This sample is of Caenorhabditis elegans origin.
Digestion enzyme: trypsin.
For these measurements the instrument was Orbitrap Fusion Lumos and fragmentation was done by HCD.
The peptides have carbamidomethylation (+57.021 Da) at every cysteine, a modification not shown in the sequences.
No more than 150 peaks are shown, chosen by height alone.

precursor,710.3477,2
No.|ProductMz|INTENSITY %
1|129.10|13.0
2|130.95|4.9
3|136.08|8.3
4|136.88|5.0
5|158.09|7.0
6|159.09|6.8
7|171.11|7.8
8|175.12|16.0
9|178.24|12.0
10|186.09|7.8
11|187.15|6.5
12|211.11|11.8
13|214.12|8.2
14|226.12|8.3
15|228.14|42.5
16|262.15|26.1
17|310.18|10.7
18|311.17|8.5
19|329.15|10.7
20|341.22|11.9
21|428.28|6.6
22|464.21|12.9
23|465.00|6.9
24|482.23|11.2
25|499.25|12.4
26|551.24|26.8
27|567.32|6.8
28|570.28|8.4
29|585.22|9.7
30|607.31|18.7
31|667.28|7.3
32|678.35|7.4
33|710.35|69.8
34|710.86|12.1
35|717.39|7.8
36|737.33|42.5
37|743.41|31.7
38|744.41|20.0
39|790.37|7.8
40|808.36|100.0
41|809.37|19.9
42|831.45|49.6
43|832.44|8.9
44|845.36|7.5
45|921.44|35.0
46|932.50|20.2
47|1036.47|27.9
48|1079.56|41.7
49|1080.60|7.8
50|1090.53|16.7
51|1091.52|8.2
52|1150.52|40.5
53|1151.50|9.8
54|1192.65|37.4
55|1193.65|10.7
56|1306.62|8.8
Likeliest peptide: LGVNDIAWSSDSR - very strong, 99%
Mods: none | Calculated mass: 1418.6790 Da | Error: +1.3 ppm | Explained intensity: 48% | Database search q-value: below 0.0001 | From protein: WD repeat-containing protein wdr-5.1 (wdr-5.1, Q17963) | Species: Caenorhabditis elegans | Measured neutral mass: 1418.681 Da | Residues the ladder does not order: S10-D11
Peak annotations:
  158.09 y1-NH3
  159.09 immonium W
  171.11 b2
  175.12 y1
  214.12 internal VN
  262.15 y2
  329.15 internal VND
  464.21 y4
  482.23 b5-NH3
  499.25 b5
  551.24 y5
  710.35 p(2+)
  737.33 y6
  808.36 y7
  809.37 y7 isotope
  921.44 y8
  1036.47 y9
  1150.52 y10
  1306.62 y12